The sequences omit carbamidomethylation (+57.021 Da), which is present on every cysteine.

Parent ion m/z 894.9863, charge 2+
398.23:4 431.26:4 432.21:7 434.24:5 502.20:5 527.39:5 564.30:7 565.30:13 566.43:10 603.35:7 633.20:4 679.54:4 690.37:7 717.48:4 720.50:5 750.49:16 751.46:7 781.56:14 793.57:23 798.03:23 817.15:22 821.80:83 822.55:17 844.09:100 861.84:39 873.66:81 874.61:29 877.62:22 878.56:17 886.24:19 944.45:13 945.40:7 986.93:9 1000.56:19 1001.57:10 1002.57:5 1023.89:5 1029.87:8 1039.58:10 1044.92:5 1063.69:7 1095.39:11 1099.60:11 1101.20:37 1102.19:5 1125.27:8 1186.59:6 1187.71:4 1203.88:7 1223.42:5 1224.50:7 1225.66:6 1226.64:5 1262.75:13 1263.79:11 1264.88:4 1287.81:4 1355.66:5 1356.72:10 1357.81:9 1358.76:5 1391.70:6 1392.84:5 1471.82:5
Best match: [+43.0058]-LAGLEYVLHFTALNGK
Probability correct: 85%
Modifications: carbamylation on the N-terminus; Monoisotopic mass: 1787.9570 Da; Precursor error: +0.6 ppm; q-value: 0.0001; Order taken from the database: G3-L4, L8-H9
Ions assigned:
821.80: b15++
793.57: b14++
817.15: y15++
1000.56: y9
886.24: p-H2O++
750.49: y7
781.56: y14++
1262.75: y11
1263.79: y11 isotope
1099.60: y10
1001.57: y9 isotope
1039.58: b9
690.37: b6
603.35: y6
751.46: y7 isotope
1391.70: y12
1186.59: b10
1471.82: b13
1392.84: y12 isotope
527.39: b5
502.20: y5
431.26: y4
1287.81: b11
398.23: b4
1187.71: b10 isotope

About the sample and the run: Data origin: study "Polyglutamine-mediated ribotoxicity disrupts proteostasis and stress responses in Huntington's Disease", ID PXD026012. Species listed for the study: Homo sapiens and Mus musculus. Sample conditions: method: CID, ion trap MS/MS peak list (MaxQuant). Proteolytic enzyme: trypsin. Fragment masses are of low resolution, good to about 0.5 m/z.